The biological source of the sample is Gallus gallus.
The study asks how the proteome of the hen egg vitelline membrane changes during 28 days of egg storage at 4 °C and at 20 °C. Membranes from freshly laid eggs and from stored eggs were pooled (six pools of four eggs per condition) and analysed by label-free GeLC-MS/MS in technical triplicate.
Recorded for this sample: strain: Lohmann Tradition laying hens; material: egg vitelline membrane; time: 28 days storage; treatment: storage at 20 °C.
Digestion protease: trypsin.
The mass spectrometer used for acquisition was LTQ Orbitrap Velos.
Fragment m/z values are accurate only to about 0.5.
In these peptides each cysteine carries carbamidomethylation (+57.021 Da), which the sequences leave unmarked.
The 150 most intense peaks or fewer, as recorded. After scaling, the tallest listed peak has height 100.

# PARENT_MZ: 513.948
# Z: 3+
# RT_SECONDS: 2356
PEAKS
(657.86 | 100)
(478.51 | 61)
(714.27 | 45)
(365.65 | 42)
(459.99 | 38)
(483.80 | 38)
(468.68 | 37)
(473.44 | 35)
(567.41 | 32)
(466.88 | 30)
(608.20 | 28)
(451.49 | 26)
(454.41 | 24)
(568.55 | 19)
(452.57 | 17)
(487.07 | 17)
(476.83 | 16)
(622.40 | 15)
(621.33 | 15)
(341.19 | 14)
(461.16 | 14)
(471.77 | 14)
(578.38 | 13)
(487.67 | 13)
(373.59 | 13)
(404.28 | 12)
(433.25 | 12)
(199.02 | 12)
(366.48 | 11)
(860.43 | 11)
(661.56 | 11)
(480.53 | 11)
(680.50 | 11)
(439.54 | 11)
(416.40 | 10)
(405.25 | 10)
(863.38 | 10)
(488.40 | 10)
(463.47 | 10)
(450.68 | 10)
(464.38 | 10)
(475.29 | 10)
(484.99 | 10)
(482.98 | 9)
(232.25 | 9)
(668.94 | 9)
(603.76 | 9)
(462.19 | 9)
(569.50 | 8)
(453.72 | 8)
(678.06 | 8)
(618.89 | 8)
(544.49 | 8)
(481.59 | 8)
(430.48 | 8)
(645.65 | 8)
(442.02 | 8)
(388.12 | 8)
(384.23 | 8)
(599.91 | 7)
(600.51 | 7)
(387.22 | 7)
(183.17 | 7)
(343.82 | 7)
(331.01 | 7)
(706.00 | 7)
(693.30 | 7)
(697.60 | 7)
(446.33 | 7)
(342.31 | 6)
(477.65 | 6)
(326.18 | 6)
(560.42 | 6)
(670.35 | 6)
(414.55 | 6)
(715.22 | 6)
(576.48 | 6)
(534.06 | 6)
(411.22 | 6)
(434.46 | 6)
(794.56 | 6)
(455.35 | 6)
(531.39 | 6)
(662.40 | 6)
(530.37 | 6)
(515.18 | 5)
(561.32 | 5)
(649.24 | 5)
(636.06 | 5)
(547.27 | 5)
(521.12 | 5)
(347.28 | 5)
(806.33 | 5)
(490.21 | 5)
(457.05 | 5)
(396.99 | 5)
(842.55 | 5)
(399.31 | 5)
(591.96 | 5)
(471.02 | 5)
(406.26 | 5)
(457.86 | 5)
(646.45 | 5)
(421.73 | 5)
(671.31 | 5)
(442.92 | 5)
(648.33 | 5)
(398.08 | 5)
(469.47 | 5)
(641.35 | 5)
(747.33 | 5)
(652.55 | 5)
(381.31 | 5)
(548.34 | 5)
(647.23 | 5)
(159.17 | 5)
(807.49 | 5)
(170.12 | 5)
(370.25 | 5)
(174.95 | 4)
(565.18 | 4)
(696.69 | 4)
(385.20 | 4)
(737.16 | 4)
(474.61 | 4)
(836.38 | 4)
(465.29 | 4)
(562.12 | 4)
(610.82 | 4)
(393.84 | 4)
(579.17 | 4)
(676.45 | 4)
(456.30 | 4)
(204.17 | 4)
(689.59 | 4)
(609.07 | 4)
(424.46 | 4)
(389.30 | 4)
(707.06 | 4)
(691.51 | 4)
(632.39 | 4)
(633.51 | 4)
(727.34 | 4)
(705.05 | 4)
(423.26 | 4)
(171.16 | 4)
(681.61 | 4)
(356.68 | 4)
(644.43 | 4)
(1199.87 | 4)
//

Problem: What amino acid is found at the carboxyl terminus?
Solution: Lysine, i.e. K.

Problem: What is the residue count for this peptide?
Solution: A total of 13 residues.

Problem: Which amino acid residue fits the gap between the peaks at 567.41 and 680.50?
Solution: A gap of 113.09 fits leucine or isoleucine (L/I), residue mass 113.08.

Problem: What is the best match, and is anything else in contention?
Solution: ILDRCDSILIHGK (prob. 99%)

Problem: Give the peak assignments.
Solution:
204.17	y2
341.19	y3
454.41	y4
455.35	y4 M+1
478.51	b8-H2O^2
487.67	b8^2
567.41	y5
668.94	b11^2
680.50	y6
681.61	y6 M+1
714.27	y12^2
860.43	b7

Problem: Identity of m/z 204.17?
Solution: The peak at m/z 204.17 is y2: the last 2 residues (GK), charge 1+.